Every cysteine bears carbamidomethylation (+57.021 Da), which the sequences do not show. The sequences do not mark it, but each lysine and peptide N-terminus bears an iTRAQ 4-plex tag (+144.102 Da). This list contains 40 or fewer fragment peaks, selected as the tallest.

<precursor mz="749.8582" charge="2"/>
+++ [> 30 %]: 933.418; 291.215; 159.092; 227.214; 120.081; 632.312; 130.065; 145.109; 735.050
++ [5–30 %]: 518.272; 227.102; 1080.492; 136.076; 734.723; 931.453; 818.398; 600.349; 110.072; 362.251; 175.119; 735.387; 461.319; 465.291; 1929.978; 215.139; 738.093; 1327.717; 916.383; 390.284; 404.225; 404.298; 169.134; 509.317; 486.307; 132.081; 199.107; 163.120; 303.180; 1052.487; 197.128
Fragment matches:
  303.180 b2 +SA
  404.225 b3 +T
  518.272 b4 +N
  632.312 b5 +N
  818.398 b6 +W
  933.418 b7 +D
  1080.492 b8 +F
  215.139 y2-H2O
  916.383 b7-NH3
  120.081 imm F
  159.092 imm W
  145.109 intact tag
Putative peptide: SATNNWDFWTL
Confidence: 0.99
Formula: C67[13C]3H95N16[15N]O20 | Error: +0.5 ppm | Matched intensity: 42% | Backbone bonds with an ion: 7 of 10 | Measured neutral mass: 1497.702 Da | Order not shown by the fragments: S1-A2, W9-L11

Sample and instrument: The sample was taken from Neisseria gonorrhoeae. Sample conditions: material: cells; medium: GC agar; time: 20 h growth; extract: whole-cell lysate, tryptic peptides; itraq channels: reference strain ATCC 49226 (114) and three cephalosporin-resistant clinical isolates (115, 116, 117). Digest: trypsin. Instrument: Q Exactive.